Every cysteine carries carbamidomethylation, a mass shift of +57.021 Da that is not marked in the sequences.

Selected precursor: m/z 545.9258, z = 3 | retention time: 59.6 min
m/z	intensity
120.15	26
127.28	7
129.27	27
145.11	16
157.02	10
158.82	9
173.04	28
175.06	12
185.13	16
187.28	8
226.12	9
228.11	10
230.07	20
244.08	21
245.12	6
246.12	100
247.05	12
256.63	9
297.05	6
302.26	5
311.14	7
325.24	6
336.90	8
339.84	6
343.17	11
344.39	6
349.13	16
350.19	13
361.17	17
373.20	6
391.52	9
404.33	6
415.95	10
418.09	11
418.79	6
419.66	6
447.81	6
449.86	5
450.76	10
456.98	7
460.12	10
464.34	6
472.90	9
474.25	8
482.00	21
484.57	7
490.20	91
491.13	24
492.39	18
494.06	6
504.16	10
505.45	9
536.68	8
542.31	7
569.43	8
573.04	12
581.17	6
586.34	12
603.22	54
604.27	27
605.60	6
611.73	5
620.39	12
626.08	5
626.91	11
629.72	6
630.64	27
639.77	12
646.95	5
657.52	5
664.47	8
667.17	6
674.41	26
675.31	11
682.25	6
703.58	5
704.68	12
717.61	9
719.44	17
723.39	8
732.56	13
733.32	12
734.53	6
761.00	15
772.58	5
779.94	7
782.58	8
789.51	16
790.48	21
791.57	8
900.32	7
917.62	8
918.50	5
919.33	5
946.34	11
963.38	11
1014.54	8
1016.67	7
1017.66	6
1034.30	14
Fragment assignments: 120.15 (imm(F)), 145.11 (a2), 173.04 (b2), 175.06 (y1), 228.11 (y2-H2O), 230.07 (b3), 246.12 (y2), 343.17 (y3-H2O), 349.13 (a4), 361.17 (y3), 472.90 (b9-H2O^2+), 482.00 (b9^2+), 490.20 (y4), 491.13 (y4 13C), 573.04 (y10^2+), 603.22 (y5), 604.27 (y5 13C), 620.39 (b6), 630.64 (y11^2+), 674.41 (y6), 675.31 (y6 13C), 719.44 (b7), 732.56 (y13^2+), 761.00 (y14^2+), 789.51 (y7)
Best hit: DGGFDKVQDAIEDAR
P(correct): 99%
Other possibilities: none found
Molecular formula: C68H106N20O27
Share of listed intensity explained: 49%
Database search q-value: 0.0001
Precursor neutral mass: 1634.756 Da

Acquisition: Taxonomy: Methylorubrum extorquens PA1. The sample: strain: PA1; material: bacterial cells. The proteins had been digested by trypsin. Spectra were acquired by HCD fragmentation; the instrument was Orbitrap Fusion. MS2 resolution: low (0.5 m/z tolerance).